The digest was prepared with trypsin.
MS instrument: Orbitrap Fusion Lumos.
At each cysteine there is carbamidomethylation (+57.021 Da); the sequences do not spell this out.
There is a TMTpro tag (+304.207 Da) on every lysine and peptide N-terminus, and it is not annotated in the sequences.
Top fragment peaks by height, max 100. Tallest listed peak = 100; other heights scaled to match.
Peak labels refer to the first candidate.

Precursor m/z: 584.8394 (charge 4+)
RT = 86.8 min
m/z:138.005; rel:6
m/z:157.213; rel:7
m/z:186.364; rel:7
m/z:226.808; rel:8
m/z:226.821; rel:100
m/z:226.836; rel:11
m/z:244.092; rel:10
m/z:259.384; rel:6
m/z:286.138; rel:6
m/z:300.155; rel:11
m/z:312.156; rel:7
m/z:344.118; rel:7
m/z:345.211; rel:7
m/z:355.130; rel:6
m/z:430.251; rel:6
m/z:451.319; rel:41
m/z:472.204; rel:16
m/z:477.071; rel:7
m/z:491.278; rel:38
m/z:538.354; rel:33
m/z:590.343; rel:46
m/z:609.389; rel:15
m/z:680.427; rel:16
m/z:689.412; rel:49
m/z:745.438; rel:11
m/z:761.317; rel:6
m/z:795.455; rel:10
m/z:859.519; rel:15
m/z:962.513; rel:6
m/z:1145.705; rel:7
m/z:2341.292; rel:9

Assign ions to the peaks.
y1 451.319, y2 538.354, y3 609.389, y4 680.427, y5 795.455, b2 491.278, b3 590.343, b4 689.412, b6 859.519, int GLD 286.138, int LDA 300.155, int DNN 344.118

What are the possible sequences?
{"ADVVLGLDNNLLDAASK": "very high"}

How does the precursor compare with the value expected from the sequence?
Taking 584.8384 as the calculated m/z, the error equals +1.7 ppm.

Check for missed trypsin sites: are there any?
Zero missed sites.

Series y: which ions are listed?
y1, y2, y3, y4 and y5.

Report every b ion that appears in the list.
b2, b3, b4 and b6.